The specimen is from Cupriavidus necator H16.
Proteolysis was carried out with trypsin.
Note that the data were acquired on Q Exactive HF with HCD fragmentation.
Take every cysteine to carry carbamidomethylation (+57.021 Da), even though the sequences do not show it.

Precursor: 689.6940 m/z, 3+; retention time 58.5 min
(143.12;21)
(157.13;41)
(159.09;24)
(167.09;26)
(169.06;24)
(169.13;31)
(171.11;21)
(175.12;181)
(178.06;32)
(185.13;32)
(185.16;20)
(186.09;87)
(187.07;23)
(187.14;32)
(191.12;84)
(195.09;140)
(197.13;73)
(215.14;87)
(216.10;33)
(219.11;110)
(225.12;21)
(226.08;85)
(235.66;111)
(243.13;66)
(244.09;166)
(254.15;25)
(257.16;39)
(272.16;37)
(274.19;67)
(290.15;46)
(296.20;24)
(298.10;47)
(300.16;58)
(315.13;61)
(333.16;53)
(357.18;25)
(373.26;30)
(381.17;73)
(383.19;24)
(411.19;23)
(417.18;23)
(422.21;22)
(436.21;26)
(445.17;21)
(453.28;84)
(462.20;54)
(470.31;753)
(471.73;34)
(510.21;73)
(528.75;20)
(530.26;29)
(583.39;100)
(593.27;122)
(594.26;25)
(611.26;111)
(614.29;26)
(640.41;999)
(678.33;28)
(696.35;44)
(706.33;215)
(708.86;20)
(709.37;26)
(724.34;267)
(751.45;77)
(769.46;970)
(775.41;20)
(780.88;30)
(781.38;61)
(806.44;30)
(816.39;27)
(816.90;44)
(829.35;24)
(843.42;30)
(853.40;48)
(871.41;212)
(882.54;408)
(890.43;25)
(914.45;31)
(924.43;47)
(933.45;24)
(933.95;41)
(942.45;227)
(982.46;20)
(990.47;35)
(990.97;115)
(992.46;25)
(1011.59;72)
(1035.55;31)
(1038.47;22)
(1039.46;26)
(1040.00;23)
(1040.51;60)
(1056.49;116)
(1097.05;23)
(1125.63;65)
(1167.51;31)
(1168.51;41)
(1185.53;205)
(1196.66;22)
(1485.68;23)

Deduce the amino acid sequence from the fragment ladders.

Converting the precursor at m/z 689.6940 (3+) to neutral mass gives 2066.060 Da.

In the y series, reading runs from the C-terminus and begins at water plus a proton (19.018):
y1 175.12: +156.10 = R
y2 274.19: +99.07 = V
y3 373.26: +99.07 = V
y4 470.31: +97.05 = P
y5 583.39: +113.08 = L/I
y6 640.41: +57.02 = G
y7 769.46: +129.05 = E
y8 882.54: +113.08 = L/I
y9 1011.59: +129.05 = E
y10 1125.63: +114.04 = N
y11 1196.66: +71.03 = A
What is left from the last y ion to MH+: 870.41 = a gap (residues unknown)

b-ion series, N-terminus onward, starting at 1.007 (a proton):
b2 195.09: +194.08 = possibly G + H
b3 381.17: +186.08 = W
b4 510.21: +129.04 = E
b5 611.26: +101.05 = T
b6 724.34: +113.08 = L/I
b7 871.41: +147.07 = F
b8 942.45: +71.04 = A
b9 1056.49: +114.04 = N
b10 1185.53: +129.04 = E

Partial sequence: [194.08 Da]WETLFANELEGLPVVR. Read L as L or I.

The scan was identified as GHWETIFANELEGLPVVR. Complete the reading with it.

GH accounts for the 194.08 gap (calc. 194.080).
Whole peptide: calculated 2066.059 Da, measured 2066.060.

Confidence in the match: 0.99
Peak annotations: 175.12 y1+, 274.19 y2+, 373.26 y3+, 470.31 y4+, 235.66 y4++, 583.39 y5+, 640.41 y6+, 769.46 y7+, 882.54 y8+, 1011.59 y9+, 1125.63 y10+, 1196.66 y11+, 195.09 b2+, 381.17 b3+, 510.21 b4+, 611.26 b5+, 724.34 b6+, 871.41 b7+, 436.21 b7++, 942.45 b8+, 471.73 b8++, 1056.49 b9+, 528.75 b9++, 1185.53 b10+, 593.27 b10++, 257.16 y2-NH3+, 453.28 y4-NH3+, 751.45 y7-H2O+, 706.33 b6-H2O+, 853.40 b7-H2O+, 924.43 b8-H2O+, 1038.47 b9-H2O+, 1039.46 b9-NH3+, 1167.51 b10-H2O+, 1168.51 b10-NH3+, 167.09 a2+, 696.35 a6+, 843.42 a7+, 914.45 a8+, 143.12 internal-GL-CO, 169.06 internal-EG-H2O, 169.13 internal-PV-CO, 171.11 internal-GL, 186.09 internal-AN, 187.07 internal-EG, 187.14 internal-TI-CO, 191.12 internal-FA-CO, 197.13 internal-PV, 215.14 internal-TI, 216.10 internal-NE-CO, 219.11 internal-FA, 225.12 internal-EL-H2O, 226.08 internal-NE-H2O, 243.13 internal-EL, 244.09 internal-NE, 296.20 internal-PVV, 300.16 internal-LEG, 315.13 internal-ANE, 333.16 internal-FAN, 357.18 internal-NEL, 417.18 internal-WET, 462.20 internal-FANE, 530.26 internal-WETI, 159.09 Imm-W